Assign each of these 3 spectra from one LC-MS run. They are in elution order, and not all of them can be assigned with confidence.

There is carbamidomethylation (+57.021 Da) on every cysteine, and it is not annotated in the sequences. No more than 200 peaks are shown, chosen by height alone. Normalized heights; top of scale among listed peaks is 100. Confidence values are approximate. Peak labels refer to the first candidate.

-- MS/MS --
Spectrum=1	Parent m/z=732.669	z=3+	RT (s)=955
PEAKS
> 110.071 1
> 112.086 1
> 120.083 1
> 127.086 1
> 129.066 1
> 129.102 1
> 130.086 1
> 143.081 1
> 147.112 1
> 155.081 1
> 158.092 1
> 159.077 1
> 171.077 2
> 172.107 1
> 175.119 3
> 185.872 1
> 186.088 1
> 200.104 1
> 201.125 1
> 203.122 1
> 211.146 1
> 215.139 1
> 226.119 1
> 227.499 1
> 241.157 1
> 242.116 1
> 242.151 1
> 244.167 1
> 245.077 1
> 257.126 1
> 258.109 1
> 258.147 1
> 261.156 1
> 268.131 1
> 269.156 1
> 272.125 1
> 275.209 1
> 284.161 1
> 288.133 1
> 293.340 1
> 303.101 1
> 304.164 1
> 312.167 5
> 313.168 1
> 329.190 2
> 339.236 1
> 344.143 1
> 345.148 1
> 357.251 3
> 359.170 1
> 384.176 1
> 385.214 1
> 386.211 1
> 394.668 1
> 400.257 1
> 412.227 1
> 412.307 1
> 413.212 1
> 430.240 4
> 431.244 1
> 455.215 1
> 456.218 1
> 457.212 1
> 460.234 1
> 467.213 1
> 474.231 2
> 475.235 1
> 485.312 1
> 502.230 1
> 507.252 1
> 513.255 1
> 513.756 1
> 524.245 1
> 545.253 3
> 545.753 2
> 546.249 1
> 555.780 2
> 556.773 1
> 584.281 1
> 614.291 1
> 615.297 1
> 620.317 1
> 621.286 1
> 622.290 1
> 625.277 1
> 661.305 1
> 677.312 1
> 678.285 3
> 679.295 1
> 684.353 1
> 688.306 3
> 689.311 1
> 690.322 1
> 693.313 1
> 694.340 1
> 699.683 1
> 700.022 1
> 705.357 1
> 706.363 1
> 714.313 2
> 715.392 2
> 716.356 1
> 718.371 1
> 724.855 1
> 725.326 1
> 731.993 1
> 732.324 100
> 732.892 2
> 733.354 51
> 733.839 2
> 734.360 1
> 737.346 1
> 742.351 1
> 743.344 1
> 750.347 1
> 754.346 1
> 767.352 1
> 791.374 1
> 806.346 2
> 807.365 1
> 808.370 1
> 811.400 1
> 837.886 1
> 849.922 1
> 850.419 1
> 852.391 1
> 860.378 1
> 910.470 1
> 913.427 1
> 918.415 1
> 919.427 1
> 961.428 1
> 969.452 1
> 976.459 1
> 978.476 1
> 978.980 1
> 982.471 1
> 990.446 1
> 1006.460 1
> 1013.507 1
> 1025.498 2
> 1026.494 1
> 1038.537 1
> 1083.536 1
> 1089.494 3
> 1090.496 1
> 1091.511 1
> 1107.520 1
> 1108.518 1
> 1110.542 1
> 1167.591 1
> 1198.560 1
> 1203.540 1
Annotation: 175.119 y1 +R, 304.164 y2 +E, 474.231 y4 +P(+15.99)G, 678.285 y6 +GM(+15.99), 806.346 y7 +Q, 919.427 y8 +L, 976.459 y9 +G, 1089.494 y10 +P(+15.99), 545.253 y10++, 129.066 b2 +GA, 200.104 b3 +A, 257.126 b4 +G, 524.245 b7 +PP(+15.99)G, 791.374 b10 +PP(+15.99)G, 1006.460 b13 +SAG, 1107.520 b14 +T, 158.092 y1-NH3, 456.218 y4-H2O, 457.212 y4-NH3, 614.291 y6-CH4SO, 742.351 y7-CH4SO, 394.668 y7-H2O++, 1025.498 y10-CH4SO, 513.255 y10-CH4SO++, 961.428 y20-H2O++, 990.446 y21-NH3++, 860.378 b11-H2O, 172.107 a3, 226.119 AGP internal, 258.109 P(+15.99)GS internal, 268.131 GPP(+15.99) internal, 272.125 GTP(+15.99) internal, 284.161 P(+15.99)GL internal, 112.086 imm. R-NH3, 475.235 y4 iso1, 513.756 y10-CH4SO++ iso1, 545.753 y10++ iso1, 615.297 y6-CH4SO iso1, 1026.494 y10-CH4SO iso1, 1090.496 y10 iso1, 1108.518 b14 iso1
Putative peptide: GAAGPP(+15.99)GPP(+15.99)GSAGTP(+15.99)GLQGM(+15.99)P(+15.99)GER (prob. 65%) or other (prob. 35%)
Neutral mass: 2194.985 Da

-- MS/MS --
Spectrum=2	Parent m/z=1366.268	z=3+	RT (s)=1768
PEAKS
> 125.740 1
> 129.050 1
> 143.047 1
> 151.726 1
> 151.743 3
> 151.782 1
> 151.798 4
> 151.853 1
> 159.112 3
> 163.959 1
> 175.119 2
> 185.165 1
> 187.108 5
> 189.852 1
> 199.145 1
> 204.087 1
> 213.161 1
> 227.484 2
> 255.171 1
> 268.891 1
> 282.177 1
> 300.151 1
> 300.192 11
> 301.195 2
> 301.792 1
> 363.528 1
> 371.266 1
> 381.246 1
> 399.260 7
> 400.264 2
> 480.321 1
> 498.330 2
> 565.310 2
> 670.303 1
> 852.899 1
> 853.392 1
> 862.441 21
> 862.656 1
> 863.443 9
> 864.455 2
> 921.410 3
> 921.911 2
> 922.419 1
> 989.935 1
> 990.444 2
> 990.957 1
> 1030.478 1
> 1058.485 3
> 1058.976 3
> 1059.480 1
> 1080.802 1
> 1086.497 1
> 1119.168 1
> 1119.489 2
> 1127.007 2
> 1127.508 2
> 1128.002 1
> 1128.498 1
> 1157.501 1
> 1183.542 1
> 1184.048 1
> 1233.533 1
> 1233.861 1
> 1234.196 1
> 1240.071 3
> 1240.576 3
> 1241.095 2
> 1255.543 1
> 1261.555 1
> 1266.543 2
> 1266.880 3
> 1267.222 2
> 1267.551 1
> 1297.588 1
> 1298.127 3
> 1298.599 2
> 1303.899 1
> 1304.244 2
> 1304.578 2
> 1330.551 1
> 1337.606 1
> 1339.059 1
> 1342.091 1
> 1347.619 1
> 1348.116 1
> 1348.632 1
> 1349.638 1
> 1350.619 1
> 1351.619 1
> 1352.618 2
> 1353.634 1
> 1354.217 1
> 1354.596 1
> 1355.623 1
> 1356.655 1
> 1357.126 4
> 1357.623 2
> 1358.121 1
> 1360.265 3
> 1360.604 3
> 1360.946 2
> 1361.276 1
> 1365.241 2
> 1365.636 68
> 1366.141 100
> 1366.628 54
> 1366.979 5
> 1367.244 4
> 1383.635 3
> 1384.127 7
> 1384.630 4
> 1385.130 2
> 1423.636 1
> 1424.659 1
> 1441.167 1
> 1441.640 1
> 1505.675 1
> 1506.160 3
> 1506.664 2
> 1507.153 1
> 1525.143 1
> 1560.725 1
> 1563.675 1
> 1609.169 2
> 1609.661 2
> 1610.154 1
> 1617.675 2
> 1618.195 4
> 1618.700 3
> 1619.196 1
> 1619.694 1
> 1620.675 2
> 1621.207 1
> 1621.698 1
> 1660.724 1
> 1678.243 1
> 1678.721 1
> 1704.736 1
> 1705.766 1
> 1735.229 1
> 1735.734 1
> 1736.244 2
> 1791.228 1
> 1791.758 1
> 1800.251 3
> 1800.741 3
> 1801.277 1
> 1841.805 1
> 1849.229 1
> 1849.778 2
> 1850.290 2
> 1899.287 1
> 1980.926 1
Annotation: no assignments
Putative peptide: unassigned
Neutral mass: 4095.782 Da

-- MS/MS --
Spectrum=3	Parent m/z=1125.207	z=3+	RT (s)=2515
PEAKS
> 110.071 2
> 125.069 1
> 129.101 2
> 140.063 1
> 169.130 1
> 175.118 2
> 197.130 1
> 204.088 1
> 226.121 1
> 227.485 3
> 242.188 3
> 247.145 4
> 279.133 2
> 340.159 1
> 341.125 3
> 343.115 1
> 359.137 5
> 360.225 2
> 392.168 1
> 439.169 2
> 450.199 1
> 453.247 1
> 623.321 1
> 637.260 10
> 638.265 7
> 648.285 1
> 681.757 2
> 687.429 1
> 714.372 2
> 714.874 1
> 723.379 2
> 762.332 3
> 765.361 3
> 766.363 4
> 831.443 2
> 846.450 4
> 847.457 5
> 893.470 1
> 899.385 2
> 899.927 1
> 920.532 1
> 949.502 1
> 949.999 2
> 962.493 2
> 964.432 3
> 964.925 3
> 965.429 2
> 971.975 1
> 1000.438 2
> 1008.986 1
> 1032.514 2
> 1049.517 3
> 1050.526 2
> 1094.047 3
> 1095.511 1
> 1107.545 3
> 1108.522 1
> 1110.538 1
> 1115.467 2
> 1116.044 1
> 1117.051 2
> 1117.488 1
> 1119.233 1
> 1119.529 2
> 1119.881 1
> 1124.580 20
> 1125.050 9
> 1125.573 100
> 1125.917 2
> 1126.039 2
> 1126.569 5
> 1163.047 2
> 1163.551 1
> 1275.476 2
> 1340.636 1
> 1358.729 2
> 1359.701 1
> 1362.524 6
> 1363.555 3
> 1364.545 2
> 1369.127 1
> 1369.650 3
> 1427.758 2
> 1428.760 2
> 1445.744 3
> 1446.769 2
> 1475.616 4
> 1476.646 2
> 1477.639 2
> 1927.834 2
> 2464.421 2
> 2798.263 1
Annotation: 175.118 y1 +R, 392.168 y3 +GC, 648.285 y5 +QQ, 762.332 y6 +N, 899.385 y7 +H, 450.199 y7++, 1000.438 y8 +T, 1115.467 y9 +D, 1275.476 y10 +C, 1362.524 y11 +S, 681.757 y11++, 1475.616 y12 +L, 1927.834 y16, 964.432 y16++, 831.443 b8, 962.493 b9 +M, 1049.517 b10 +S, 623.321 b12++ +PV, 1358.729 b13 +L, 1445.744 b14 +S, 723.379 b14++, 949.502 b18++, 1427.758 b14-H2O, 714.372 b14-H2O++, 340.159 PQN internal, 453.247 PQNL internal, 110.071 imm. H, 714.874 b14-H2O++ iso1, 949.999 b18++ iso1, 964.925 y16++ iso1, 965.429 y16++ iso2, 1050.526 b10 iso1, 1428.760 b14-H2O iso1
Putative peptide: VSIHSLGHMSPVLSPQNLLSCDTHNQQGCR as its M+1 isotope (prob. 98%)
Chemical formula: C139H226N46O46S3 | Neutral mass: 3372.599 Da (M+1 peak)

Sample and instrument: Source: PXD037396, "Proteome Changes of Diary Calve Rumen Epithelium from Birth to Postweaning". The sample material stems from Bos taurus. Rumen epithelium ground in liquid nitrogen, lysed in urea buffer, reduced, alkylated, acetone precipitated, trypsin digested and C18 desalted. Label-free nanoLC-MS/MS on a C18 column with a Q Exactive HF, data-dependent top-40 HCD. Conditions of this sample: strain: Holstein; material: rumen epithelium. enzyme=trypsin. Precursors were fragmented using HCD; instrument: Q Exactive HF.